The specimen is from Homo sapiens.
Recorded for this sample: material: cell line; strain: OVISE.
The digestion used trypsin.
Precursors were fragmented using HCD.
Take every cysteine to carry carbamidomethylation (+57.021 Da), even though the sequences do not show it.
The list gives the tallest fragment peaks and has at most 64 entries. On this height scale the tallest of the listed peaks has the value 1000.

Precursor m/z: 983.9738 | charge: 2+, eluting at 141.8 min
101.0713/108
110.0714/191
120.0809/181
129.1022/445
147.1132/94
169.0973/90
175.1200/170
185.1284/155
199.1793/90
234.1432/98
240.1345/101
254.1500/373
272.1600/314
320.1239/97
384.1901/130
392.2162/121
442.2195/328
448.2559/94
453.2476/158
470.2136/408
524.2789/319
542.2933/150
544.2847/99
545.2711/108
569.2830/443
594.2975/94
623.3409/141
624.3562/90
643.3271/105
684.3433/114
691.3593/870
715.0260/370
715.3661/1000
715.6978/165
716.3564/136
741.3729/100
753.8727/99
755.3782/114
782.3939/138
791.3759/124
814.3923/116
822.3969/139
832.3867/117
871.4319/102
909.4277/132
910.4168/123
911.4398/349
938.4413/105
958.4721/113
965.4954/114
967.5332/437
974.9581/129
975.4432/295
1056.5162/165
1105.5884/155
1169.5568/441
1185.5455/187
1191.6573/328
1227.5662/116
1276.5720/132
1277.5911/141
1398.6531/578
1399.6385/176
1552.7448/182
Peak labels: 147.1132 [y1 +K] | 234.1432 [y2 +S] | 392.2162 [y4 +SA] | 594.2975 [y6 +TT] | 691.3593 [y7 +P] | 822.3969 [y8 +M] | 909.4277 [y9 +S] | 1056.5162 [y10 +F] | 1185.5455 [y11 +E] | 1398.6531 [y13 +NV] | 470.2136 [b4] | 569.2830 [b5 +V] | 782.3939 [b7 +NV] | 911.4398 [b8 +E] | 1276.5720 [b11 +FSM] | 129.1022 [y1-H2O] | 442.2195 [a4] | 974.9581 [precursor-H2O(2+)] | 975.4432 [precursor-NH3(2+)] | 110.0714 [imm. H] | 120.0809 [imm. F]
Matches: {"FANHVNVEFSMPTTSASK": "99%"}
Mods: none; Chemical formula: C86H131N23O28S; Intensity explained: 41%; Bonds covered: 11 of 17; Source protein: Stonin-2 (STON2, Q8WXE9); Protein's organism: Homo sapiens; Residues the ladder does not order: F1-H4, N6-V7, S15-A16